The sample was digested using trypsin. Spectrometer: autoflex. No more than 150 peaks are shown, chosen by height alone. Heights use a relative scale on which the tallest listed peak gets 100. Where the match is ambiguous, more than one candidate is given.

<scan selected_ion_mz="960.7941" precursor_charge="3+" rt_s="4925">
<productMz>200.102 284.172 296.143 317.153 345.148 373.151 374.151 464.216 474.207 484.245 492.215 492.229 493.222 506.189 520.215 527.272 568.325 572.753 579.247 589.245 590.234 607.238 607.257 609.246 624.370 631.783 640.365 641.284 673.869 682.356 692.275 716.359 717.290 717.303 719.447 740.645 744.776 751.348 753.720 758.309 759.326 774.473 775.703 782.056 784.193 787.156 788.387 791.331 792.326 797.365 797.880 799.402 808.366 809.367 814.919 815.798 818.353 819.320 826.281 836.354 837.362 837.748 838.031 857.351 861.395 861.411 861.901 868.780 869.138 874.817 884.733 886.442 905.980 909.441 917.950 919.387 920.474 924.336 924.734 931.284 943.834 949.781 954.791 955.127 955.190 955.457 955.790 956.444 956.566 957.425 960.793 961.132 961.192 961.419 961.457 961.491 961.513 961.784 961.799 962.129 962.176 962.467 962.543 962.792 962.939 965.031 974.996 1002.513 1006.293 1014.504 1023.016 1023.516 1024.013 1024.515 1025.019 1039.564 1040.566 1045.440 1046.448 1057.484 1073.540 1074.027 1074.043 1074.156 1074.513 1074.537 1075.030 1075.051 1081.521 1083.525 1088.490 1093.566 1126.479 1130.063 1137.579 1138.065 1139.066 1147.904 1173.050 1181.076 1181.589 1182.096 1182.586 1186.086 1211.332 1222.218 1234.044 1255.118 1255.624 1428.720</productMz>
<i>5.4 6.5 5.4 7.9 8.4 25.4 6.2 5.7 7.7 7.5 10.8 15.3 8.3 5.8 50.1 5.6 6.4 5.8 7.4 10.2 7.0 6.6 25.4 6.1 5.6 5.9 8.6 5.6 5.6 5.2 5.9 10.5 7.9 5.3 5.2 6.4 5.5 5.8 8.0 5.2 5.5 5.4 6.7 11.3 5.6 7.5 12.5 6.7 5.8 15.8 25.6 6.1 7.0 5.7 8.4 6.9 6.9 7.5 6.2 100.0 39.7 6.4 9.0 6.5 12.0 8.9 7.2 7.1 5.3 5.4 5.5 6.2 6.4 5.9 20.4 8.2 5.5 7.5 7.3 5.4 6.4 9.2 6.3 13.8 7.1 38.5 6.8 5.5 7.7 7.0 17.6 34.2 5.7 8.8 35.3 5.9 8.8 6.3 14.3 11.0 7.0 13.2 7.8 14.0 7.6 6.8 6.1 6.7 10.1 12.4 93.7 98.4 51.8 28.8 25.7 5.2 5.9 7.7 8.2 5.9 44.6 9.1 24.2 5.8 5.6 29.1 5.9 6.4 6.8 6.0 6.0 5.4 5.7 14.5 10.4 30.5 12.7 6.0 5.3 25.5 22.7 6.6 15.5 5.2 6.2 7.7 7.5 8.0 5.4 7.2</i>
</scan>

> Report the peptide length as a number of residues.
25 residues long.

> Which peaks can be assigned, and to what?
y_2 at 284.172 | y_4 at 484.245 | y_9 at 1045.440 | y_10²⁺ at 572.753 | y_11²⁺ at 641.284 | y_14²⁺ at 797.365 | y_15²⁺ at 861.411 | y_16²⁺ at 917.950 | y_18²⁺ at 1023.016 | y_19²⁺ at 1073.540 | y_20²⁺ at 1137.579 | y_21²⁺ at 1181.076 | b_3 at 373.151 | b_4 at 520.215 | b_5 at 607.257 | b_7 at 836.354 | y_10-H2O at 1126.479 | y_16-NH3²⁺ at 909.441 | y_18-NH3²⁺ at 1014.504 | b_5-H2O at 589.245 | b_5-NH3 at 590.234 | b_6-H2O at 717.290 | b_7-H2O at 818.353 | b_7-NH3 at 819.320 | a_7 at 808.366 | precursor-H2O³⁺ at 954.791 | precursor-NH3³⁺ at 955.127 | precursor³⁺ at 960.793 | int. QA at 200.102 | int. FSQT at 464.216 | b_3 isotope at 374.151 | a_7 isotope at 809.367 | b_7 isotope at 837.362 | precursor-NH3³⁺ isotope at 955.457 | precursor-NH3³⁺ 2nd isotope at 955.790 | precursor³⁺ isotope at 961.132 | y_18²⁺ isotope at 1023.516 | y_18²⁺ 2nd isotope at 1024.013 | y_18²⁺ 3rd isotope at 1024.515 | y_9 isotope at 1046.448 | y_19²⁺ isotope at 1074.043 | y_19²⁺ 2nd isotope at 1074.537 | y_19²⁺ 3rd isotope at 1075.030

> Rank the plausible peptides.
1. [Gln->pyro-Glu]-QNFFSQTPILQALQHVQASC[Carbamidomethyl]DEAHK (almost certain)

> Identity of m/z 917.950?
The peak at m/z 917.950 is y_16²⁺: the last 16 residues (LQALQHVQASCDEAHK), charge 2+.

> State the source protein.
Integrator complex subunit 3 (INTS3, Q68E01), residues 940 to 964.

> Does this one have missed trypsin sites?
None.

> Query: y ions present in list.
y2, y4, y9, y10, y11, y14, y15, y16, y18, y19, y20 and y21.